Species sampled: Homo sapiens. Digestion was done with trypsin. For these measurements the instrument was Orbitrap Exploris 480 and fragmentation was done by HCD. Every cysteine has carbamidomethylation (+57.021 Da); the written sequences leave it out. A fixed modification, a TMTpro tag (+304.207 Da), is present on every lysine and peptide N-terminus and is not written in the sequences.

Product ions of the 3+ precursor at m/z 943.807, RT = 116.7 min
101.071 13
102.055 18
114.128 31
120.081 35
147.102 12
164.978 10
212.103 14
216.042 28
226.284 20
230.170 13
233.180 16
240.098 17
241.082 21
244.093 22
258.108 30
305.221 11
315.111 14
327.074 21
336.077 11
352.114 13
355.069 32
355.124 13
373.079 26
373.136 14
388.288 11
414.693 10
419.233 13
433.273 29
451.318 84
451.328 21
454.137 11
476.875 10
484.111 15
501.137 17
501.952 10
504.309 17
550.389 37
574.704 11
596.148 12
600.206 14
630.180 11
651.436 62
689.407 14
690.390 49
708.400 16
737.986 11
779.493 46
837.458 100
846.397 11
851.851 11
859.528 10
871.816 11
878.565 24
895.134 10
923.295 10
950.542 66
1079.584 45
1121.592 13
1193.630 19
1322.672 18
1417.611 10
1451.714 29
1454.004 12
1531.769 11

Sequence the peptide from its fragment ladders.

Precursor m/z 943.807, charge 3+, neutral mass 2828.399 Da.

y series, C-terminal end first, starting from the mass of water plus a proton (19.018):
y1 451.318: +432.300 = K(+304.21)
y2 550.389: +99.071 = V
y3 651.436: +101.047 = T
y4 779.493: +128.057 = Q
y5 878.565: +99.072 = V
y6 1121.592: +243.027 = Y(+79.97)
Last y ion to whole peptide (MH+): 1707.81 = an unread stretch

Here is the b series, read from the N-terminus and starting from a proton (1.007):
b1 433.273: +432.266 = Q with the terminal +304.21
b2 504.309: +71.036 = A
b3 690.390: +186.081 = W
b4 837.458: +147.068 = F
b5 950.542: +113.084 = L/I
b6 1079.584: +129.042 = E
b7 1193.630: +114.046 = N
b8 1322.672: +129.042 = E
b9 1451.714: +129.042 = E

From b 1451.714, y 1121.592 and the neutral mass: 257.11 = tentatively A + W, or E + Q, order unknown

That gives QAWFLENEE[257.11 Da]Y[+79.9663]VQTVK; these steps do not settle the rest. L is written for L/I.

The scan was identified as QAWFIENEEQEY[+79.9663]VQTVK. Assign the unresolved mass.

- QE: calculated 257.101, observed 257.11
The whole peptide comes to 2828.392 Da, against 2828.399 measured.

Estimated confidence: 0.99
What each peak is: 101.071 is imm Q, 102.055 is imm E, 120.081 is imm F, 216.042 is imm Y(ph), 240.098 is internal EQ-H2O, 244.093 is internal EN, 258.108 is internal EQ, 355.069 is internal EY[+79.9663]-H2O, 355.124 is internal ENE-H2O, 373.079 is internal EY[+79.9663], 373.136 is internal ENE, 433.273 is b1, 451.318 is y1, 501.137 is internal QEY[+79.9663], 504.309 is b2, 550.389 is y2, 600.206 is internal QEY[+79.9663]V, 630.180 is internal EQEY[+79.9663], 651.436 is y3, 690.390 is b3, 779.493 is y4, 837.458 is b4, 878.565 is y5, 950.542 is b5, 1079.584 is b6, 1121.592 is y6, 1193.630 is b7, 1322.672 is b8, 1451.714 is b9